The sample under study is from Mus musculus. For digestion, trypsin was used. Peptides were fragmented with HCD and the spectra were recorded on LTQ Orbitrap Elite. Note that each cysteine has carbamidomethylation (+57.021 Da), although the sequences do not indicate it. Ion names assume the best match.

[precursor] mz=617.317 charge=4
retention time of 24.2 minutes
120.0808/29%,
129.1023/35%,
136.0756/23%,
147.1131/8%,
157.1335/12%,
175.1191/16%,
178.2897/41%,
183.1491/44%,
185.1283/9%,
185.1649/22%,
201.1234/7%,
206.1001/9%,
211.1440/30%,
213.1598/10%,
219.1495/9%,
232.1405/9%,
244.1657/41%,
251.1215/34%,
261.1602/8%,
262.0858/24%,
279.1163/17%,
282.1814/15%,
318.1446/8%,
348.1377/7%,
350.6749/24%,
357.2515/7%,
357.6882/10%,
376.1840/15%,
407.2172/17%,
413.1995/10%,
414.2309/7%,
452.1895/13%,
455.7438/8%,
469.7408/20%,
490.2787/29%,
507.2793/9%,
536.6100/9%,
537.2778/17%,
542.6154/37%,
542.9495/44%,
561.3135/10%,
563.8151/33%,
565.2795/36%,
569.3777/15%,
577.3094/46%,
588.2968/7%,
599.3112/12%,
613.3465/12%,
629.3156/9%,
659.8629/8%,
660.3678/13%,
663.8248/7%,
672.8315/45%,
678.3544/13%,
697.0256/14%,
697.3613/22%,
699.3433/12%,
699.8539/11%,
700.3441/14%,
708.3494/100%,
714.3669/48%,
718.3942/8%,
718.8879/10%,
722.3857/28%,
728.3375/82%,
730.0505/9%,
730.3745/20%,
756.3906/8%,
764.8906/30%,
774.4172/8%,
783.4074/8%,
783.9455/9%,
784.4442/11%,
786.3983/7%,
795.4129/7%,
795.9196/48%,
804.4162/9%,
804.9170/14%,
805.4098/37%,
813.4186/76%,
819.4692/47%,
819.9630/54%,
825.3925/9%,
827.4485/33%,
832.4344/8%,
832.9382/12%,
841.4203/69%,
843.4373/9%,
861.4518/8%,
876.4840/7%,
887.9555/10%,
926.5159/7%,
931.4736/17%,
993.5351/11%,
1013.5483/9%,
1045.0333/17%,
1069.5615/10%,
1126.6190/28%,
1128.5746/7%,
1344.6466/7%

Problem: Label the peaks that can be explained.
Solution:
y1 +R	175.1191
y4 +PAF	490.2787
y5 +S	577.3094
y6 +H	714.3669
y6^2	357.6882
y7 +L	827.4485
y7^2	414.2309
y8 +V	926.5159
y9 +S	1013.5483
y9^2	507.2793
y10 +D	1128.5746
y11^2 +E	629.3156
y12 +S	1344.6466
y12^2	672.8315
y13^2 +A	708.3494
y14^2 +L	764.8906
y15^2 +P	813.4186
y15^3	542.6154
y20^3	756.3906
b5	452.1895
b6 +I	565.2795
b7 +Y	728.3375
b8 +L	841.4203
b9^2 +P	469.7408
y12-H2O^2	663.8248
y13-H2O^2	699.3433
y15-H2O^2	804.4162
y16-NH3^2	861.4518
a6	537.2778
a7	700.3441
internal-LA-CO	157.1335
internal-LP-CO	183.1491
internal-LA	185.1283
internal-VL-CO	185.1649
internal-LP	211.1440
internal-VL	213.1598
internal-PLA	282.1814
Imm-F	120.0808
Imm-Y	136.0756
y15^3 13C	542.9495
y15-H2O^2 13C	804.9170

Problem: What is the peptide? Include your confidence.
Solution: GAAHDIYLPLASEDSVLHSPAFR
Certainty: near certain